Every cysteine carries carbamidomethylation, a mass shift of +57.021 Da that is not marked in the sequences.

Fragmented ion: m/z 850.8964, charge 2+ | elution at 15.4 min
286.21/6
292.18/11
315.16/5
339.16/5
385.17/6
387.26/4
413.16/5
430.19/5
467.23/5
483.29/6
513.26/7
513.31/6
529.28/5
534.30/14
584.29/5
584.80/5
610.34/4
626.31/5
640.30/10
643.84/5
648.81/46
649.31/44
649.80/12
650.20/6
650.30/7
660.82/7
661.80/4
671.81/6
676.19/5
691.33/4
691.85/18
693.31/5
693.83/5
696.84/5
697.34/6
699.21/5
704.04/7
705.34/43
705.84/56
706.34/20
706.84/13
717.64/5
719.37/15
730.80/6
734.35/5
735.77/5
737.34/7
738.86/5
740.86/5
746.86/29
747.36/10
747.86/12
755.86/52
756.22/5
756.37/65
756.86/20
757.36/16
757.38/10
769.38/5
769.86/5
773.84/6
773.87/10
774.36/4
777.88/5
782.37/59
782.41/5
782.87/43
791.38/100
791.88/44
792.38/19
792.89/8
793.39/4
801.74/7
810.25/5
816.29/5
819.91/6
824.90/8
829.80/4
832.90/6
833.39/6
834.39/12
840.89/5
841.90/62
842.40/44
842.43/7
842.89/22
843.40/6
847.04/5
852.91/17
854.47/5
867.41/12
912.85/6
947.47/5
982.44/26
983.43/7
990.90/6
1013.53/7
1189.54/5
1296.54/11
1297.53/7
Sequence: KHMDGGQIDGQEITAT (99%)
Calculated monoisotopic mass: 1699.7835 Da
Error: -3.1 ppm
Matched intensity: 33%
Bond coverage: 10 of 15
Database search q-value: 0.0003
Taxon: Homo sapiens
Neutral mass: 1699.778 Da
Specificity: one end was not made by the enzyme
Peak annotations: {"b15++": 791.38, "p-H2O++": 841.90, "b14++": 755.86, "b12++": 648.81, "b13++": 705.34, "b9+": 982.44, "y7+": 719.37, "y5+": 534.30, "y8+": 834.39, "b8+": 867.41, "b12+": 1296.54, "y3+": 292.18, "b12+ isotope": 1297.53, "b7-NH3+": 737.34, "b9+ isotope": 983.43, "y9+": 947.47, "y8-H2O+": 816.29, "b6+": 626.31, "y12+": 1189.54, "y4-H2O+": 387.26}

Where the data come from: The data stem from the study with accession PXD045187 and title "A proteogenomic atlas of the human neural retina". The origin of the sample is Homo sapiens. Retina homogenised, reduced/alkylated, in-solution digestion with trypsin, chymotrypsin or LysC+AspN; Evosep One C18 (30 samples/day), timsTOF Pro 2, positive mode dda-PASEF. Sample conditions: material: neural retina; clinical group: healthy (no visual impairment). Digest: chymotrypsin. Acquisition was done on timsTOF Pro 2. Fragments were measured at unit resolution, so match them within 0.5 m/z.